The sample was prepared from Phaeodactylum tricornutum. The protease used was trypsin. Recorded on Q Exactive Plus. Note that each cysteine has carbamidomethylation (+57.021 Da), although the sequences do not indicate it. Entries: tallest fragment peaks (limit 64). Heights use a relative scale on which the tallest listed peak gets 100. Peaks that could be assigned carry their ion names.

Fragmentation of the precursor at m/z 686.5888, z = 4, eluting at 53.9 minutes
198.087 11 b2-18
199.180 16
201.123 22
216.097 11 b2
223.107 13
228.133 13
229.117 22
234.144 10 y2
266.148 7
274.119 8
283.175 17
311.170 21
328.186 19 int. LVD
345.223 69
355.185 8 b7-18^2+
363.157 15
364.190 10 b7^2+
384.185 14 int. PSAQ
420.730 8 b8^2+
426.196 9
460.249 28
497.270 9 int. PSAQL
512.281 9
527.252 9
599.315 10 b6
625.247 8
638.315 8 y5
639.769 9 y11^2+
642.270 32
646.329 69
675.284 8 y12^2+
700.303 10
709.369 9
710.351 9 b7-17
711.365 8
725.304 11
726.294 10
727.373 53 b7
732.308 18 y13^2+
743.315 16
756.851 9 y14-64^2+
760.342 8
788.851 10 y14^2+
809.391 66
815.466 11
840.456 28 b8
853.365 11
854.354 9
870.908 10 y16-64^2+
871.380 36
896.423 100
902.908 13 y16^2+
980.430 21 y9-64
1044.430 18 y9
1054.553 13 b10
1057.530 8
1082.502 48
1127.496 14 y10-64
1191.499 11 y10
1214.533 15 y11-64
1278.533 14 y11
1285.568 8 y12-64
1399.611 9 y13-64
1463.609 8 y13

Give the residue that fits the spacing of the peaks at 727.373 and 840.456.
For a gap of 113.083, the match is leucine or isoleucine (L/I), with residue mass 113.084.

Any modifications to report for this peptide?
Yes, the peptide carries oxidation on M19 and oxidation on M22.

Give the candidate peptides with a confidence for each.
NTKPSAQLVDLINASFGSM[Oxidation]DEM[Oxidation]KSK, near certain

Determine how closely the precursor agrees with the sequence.
Calc. m/z 686.5874, error +2.1 ppm.

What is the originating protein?
Superoxide dismutase (PTTT1_LOCUS13902, A0A8J9S3M0), residues 89 to 113.